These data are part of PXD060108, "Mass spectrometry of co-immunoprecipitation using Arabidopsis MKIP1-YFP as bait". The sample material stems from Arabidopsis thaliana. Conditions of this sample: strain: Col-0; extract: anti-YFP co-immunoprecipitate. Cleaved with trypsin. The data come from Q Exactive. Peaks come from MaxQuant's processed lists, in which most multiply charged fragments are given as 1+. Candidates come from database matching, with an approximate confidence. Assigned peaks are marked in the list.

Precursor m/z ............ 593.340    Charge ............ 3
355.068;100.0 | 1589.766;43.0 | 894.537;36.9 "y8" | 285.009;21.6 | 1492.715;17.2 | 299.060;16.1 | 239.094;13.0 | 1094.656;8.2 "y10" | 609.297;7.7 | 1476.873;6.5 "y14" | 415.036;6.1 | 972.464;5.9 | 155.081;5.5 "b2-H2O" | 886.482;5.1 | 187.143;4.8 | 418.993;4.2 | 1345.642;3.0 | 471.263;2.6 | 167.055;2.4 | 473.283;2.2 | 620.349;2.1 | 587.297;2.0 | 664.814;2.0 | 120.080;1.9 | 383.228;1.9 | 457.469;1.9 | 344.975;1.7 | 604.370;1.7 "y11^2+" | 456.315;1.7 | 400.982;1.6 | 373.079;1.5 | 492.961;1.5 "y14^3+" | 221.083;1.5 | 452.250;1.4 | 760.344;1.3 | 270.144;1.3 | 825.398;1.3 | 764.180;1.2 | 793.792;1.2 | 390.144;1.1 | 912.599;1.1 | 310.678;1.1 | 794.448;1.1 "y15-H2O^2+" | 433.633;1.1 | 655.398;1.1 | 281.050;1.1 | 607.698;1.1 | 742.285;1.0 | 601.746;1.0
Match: ATEPATLSIPHLVTSLK [fairly high]
Modifications: none | Formula: C80H136N20O25 | Share of listed intensity explained: 17% | Backbone bonds with an ion: 4 of 16 | Precursor neutral mass: 1776.998 Da